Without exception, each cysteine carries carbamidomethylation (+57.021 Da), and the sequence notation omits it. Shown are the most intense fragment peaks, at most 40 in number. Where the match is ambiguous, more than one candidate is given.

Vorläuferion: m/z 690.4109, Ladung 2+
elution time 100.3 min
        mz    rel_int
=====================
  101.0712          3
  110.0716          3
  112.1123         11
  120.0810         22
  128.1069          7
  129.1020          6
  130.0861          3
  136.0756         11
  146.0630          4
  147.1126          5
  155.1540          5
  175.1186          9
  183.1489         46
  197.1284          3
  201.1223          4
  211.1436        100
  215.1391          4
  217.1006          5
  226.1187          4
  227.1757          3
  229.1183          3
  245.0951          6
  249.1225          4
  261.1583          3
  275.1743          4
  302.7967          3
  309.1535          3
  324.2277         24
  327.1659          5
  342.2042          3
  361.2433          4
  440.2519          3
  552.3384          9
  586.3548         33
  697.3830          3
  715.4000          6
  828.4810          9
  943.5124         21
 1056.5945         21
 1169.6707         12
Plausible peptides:
#1 [Delta:H(2)C(2)]-IAILDIEPQTLK | probable, 85%
Modifications: an acetaldehyde adduct on the N-terminus; Intensity explained: 81%; Cleavages seen: 8 of 11; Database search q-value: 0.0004; Protein: 55 kDa erythrocyte membrane protein (Mpp1, P70290); Residues: 375-386; Organism: Mus musculus; Measured neutral mass: 1378.807 Da; Order taken from the database: I1-A2, P8-Q9, T10-L11
Peaks accounted for:
m/z 147.1126: y_1
m/z 361.2433: y_3
m/z 586.3548: y_5
m/z 715.4000: y_6
m/z 828.4810: y_7
m/z 943.5124: y_8
m/z 1056.5945: y_9
m/z 1169.6707: y_10
m/z 211.1436: b_2
m/z 324.2277: b_3
m/z 552.3384: b_5
m/z 129.1020: y_1-18
m/z 130.0861: y_1-17
m/z 697.3830: y_6-18
m/z 112.1123: a_1
m/z 183.1489: a_2
m/z 197.1284: int(TL-18)
m/z 201.1223: int(LD-28)
m/z 215.1391: int(TL)
m/z 226.1187: int(PQ)
m/z 227.1757: int(IL)
m/z 229.1183: int(LD)
m/z 309.1535: int(PQT-18)
m/z 327.1659: int(PQT)
m/z 342.2042: int(ILD)
m/z 440.2519: int(PQTL)
m/z 101.0712: Imm-Q

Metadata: This one is from Mus musculus. The sample: strain: C57BL/6; material: jejunum enterocytes. Peptides were generated by digestion with trypsin. Fragmentation: HCD.